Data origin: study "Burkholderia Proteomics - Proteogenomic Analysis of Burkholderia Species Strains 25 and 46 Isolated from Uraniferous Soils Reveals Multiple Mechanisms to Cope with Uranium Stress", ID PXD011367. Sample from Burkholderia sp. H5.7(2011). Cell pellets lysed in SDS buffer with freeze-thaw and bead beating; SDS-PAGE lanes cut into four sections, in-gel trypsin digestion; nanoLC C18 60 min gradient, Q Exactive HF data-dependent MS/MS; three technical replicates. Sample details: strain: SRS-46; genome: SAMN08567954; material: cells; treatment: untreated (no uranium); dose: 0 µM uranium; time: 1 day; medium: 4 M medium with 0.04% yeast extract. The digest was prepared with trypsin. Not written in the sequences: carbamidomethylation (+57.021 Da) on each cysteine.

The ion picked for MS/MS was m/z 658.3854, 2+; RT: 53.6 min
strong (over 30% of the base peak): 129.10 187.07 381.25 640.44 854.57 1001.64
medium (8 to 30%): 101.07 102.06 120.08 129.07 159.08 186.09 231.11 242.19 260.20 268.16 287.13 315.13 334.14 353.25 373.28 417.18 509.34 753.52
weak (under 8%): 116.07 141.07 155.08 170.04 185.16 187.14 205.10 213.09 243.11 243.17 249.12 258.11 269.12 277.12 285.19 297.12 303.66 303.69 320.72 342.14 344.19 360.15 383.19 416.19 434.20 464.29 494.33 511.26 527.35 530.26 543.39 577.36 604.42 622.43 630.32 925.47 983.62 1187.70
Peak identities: y2 +KI = 260.20, y3 +L = 373.28, y5 +GL = 543.39, y6 +P = 640.44, y6++ = 320.72, y7 +L = 753.52, y8 +T = 854.57, y9 +F = 1001.64, y11 +GE = 1187.70, b2 +GA = 129.07, b3 +G = 186.09, b4 +E = 315.13, y2-H2O = 242.19, y2-NH3 = 243.17, y9-H2O = 983.62, b4-H2O = 297.12, b10-H2O = 925.47, a2 = 101.07, a4 = 287.13, int PG = 155.08, int GE-CO = 159.08, int GE = 187.07, int FT-H2O = 231.11, int FT = 249.12, int AGE = 258.11, int LPG = 268.16, int EF = 277.12, int GEF = 334.14, int LPGL = 381.25, int PGLLK = 509.34, E immonium = 102.06, F immonium = 120.08
Top hit: GAGEFTLPGLLKI
Confidence: firm, 99%
Modified residues: none | Calculated monoisotopic mass: 1314.7547 Da | Bonds covered: 9 of 12 | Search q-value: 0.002 | Precursor neutral mass: 1314.756 Da | Specificity: one end was not made by the enzyme